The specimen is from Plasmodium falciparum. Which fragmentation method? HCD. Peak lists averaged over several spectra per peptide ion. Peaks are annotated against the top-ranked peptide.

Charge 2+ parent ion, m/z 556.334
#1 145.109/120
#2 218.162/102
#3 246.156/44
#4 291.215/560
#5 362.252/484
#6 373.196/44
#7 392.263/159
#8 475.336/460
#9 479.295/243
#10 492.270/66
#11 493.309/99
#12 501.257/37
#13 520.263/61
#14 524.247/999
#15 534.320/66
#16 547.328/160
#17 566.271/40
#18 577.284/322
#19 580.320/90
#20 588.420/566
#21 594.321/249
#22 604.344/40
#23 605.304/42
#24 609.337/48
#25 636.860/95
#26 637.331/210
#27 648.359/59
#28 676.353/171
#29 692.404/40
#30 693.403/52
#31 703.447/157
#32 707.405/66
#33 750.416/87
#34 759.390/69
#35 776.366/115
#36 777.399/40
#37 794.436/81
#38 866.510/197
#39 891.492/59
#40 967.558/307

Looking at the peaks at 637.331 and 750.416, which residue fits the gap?
A residue mass of 113.084, that of leucine or isoleucine (L/I), matches the observed gap of 113.085.

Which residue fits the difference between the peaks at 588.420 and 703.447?
With a residue mass of 115.027, aspartate (D) matches the gap of 115.027.

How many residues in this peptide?
Residues: 7.

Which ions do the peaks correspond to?
y1 +K[iTRAQ4plex]: 291.215
y2 +A: 362.252
y3 +L: 475.336
y4 +I: 588.420
y5 +D: 703.447
y6 +Y: 866.510
b1 +[iTRAQ4plex]-T: 246.156
b3 +YD: 524.247
b4 +I: 637.331
b5 +L: 750.416
a1: 218.162
a4: 609.337
prec-H2O++: 547.328
tag ion: 145.109

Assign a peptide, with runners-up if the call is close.
[iTRAQ4plex]-TYDILAK[iTRAQ4plex]
Estimated probability: 0.99

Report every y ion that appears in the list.
y1, y2, y3, y4, y5 and y6.